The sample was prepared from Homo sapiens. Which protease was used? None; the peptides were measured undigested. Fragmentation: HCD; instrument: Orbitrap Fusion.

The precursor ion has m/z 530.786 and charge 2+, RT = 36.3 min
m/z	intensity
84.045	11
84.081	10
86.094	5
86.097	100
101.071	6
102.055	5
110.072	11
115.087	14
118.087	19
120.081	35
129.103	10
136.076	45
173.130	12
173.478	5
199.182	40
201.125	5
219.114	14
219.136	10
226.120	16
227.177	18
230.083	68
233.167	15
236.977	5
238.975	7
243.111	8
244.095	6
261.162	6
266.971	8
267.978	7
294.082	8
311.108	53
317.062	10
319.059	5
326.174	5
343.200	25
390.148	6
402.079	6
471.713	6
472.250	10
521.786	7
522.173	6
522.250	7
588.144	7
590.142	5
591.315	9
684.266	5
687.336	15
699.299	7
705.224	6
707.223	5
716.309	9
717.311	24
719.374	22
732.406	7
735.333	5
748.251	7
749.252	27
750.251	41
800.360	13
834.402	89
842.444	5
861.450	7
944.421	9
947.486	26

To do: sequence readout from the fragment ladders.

At charge 2+, a precursor m/z of 530.786 gives a neutral mass of 1059.557 Da.

Starting from water plus a proton (19.018), the y series reads from the C-terminus:
y1 118.087: +99.069 = V
y2 219.136: +101.049 = T
y ion 591.315: +372.179 = a gap that this step does not resolve
y ion 719.374: +128.059 = Q
y ion 834.402: +115.028 = D
y ion 947.486: +113.084 = L/I
Subtracting the last y ion from MH+: 113.08 = L/I

b series, reading in from the N-terminus, initial value a proton (1.007):
b2 227.177: +226.170 = perhaps L/I + L/I
b ion 842.444: +615.267 = a gap that this step does not resolve
MH+ minus water minus the last b ion: 200.11 = perhaps L/I + S, or T + V (order unknown)

Sequence with mass gaps: LLDQ[372.179]TV. Each L may be isoleucine.

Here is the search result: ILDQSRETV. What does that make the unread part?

372.179 Da is SRE, whose residues add up to 372.176.
Calculated mass 1059.556 Da; observed 1059.557 Da.

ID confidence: high
Fragment annotation:
ion	m/z
immonium E-H2O	84.045
immonium L/I	86.097
immonium Q	101.071
immonium E	102.055
y1	118.087
a2	199.182
y2-H2O	201.125
y2	219.136
b2	227.177
b8++	472.250
precursor-H2O++	521.786
y5	591.315
y6	719.374
y7	834.402
b7	842.444
y8	947.486